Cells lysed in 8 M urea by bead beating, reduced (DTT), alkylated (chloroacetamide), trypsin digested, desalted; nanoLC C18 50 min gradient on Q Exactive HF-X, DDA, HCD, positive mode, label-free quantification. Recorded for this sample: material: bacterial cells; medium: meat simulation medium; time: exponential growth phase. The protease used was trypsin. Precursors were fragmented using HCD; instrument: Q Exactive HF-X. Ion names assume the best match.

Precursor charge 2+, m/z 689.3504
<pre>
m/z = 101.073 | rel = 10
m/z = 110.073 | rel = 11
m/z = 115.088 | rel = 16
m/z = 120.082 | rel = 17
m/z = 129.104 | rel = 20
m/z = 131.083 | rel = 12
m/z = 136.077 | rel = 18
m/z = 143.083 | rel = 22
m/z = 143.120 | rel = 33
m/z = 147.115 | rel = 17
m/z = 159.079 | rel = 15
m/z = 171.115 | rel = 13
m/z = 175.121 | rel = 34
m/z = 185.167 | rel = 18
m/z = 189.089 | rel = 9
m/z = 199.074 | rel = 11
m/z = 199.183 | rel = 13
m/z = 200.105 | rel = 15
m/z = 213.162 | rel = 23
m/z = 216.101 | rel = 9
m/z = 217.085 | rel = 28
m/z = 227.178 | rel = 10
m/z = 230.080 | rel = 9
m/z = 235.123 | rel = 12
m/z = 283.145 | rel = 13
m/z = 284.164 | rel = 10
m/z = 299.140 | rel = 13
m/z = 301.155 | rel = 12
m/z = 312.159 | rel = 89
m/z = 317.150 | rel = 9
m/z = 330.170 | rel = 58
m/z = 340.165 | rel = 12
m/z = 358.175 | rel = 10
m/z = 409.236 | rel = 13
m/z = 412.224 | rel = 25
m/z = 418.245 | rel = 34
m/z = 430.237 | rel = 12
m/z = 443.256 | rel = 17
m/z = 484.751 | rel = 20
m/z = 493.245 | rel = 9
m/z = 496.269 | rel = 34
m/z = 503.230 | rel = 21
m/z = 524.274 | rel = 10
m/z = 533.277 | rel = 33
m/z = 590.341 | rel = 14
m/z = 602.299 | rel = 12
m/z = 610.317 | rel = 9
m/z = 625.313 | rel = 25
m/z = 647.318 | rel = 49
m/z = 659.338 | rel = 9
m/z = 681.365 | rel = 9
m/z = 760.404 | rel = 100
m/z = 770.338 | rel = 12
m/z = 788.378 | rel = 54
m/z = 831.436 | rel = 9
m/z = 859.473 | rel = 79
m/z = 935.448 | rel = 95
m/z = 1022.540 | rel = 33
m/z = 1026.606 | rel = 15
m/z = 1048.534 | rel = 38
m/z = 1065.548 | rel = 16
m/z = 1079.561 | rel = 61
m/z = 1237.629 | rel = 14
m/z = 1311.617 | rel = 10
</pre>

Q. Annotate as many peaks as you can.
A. imm(H) (110.07), imm(F) (120.08), imm(Y) (136.08), y1 (175.12), a2 (189.09), b2-18 (199.07), b2 (217.09), b3-18 (312.16), b3 (330.17), y3 (409.24), b4 (443.26), y4 (496.27), b10^2 (602.30), y5 (625.31), y6 (788.38), y7 (935.45), y8 (1048.53)

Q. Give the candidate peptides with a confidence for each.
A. DTIIFYESPHR (0.99)

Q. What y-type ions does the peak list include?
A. y1, y3, y4, y5, y6, y7 and y8.

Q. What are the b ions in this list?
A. b2, b3, b4 and b10.

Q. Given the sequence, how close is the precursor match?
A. The theoretical value, m/z 689.3435, yields a relative error of +10.0 ppm.

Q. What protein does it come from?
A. Ribosomal RNA small subunit methyltransferase I (rsmI, A0AB35G1K7, Leuconostoc gelidum), residues 165 to 175; the same sequence is also encoded elsewhere (other genes: 1).